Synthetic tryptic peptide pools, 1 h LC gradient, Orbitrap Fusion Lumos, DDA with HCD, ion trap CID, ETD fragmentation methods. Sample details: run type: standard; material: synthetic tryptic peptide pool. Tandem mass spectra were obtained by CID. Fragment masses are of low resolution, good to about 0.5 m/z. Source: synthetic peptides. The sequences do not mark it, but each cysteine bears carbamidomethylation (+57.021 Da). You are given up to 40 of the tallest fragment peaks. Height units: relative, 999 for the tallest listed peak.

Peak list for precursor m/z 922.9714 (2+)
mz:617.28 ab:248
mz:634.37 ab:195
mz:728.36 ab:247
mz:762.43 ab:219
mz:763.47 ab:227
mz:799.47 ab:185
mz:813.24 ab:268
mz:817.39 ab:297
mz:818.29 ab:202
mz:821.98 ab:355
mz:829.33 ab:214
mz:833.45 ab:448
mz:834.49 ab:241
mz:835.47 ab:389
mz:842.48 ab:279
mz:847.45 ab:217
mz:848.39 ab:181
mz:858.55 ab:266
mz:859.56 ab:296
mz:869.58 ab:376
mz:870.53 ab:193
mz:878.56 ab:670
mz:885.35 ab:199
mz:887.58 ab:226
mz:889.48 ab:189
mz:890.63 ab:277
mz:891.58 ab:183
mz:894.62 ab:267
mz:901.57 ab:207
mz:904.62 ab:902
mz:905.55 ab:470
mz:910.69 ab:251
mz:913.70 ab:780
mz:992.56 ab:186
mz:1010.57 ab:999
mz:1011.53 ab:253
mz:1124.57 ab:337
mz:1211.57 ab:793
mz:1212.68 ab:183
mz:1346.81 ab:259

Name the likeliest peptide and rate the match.
GYVSNISNPANFHIQLA
Assignment confidence: 0.99

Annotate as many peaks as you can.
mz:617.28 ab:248 b6-NH3
mz:634.37 ab:195 b6
mz:728.36 ab:247 y6
mz:762.43 ab:219 unknown
mz:763.47 ab:227 y14^2+
mz:799.47 ab:185 unknown
mz:813.24 ab:268 unknown
mz:817.39 ab:297 b8-H2O
mz:818.29 ab:202 b8-H2O 13C
mz:821.98 ab:355 b15^2+
mz:829.33 ab:214 unknown
mz:833.45 ab:448 unknown
mz:834.49 ab:241 unknown
mz:835.47 ab:389 b8
mz:842.48 ab:279 y7
mz:847.45 ab:217 unknown
mz:848.39 ab:181 unknown
mz:858.55 ab:266 unknown
mz:859.56 ab:296 unknown
mz:869.58 ab:376 unknown
mz:870.53 ab:193 unknown
mz:878.56 ab:670 b16^2+
mz:885.35 ab:199 unknown
mz:887.58 ab:226 unknown
mz:889.48 ab:189 unknown
mz:890.63 ab:277 unknown
mz:891.58 ab:183 unknown
mz:894.62 ab:267 y16^2+
mz:901.57 ab:207 unknown
mz:904.62 ab:902 unknown
mz:905.55 ab:470 unknown
mz:910.69 ab:251 unknown
mz:913.70 ab:780 unknown
mz:992.56 ab:186 unknown
mz:1010.57 ab:999 y9
mz:1011.53 ab:253 y9 13C
mz:1124.57 ab:337 y10
mz:1211.57 ab:793 y11
mz:1212.68 ab:183 y11 13C
mz:1346.81 ab:259 unknown

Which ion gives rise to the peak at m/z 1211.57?
m/z 1211.57 corresponds to y11, i.e. the last 11 residues (SNPANFHIQLA), charge 1+.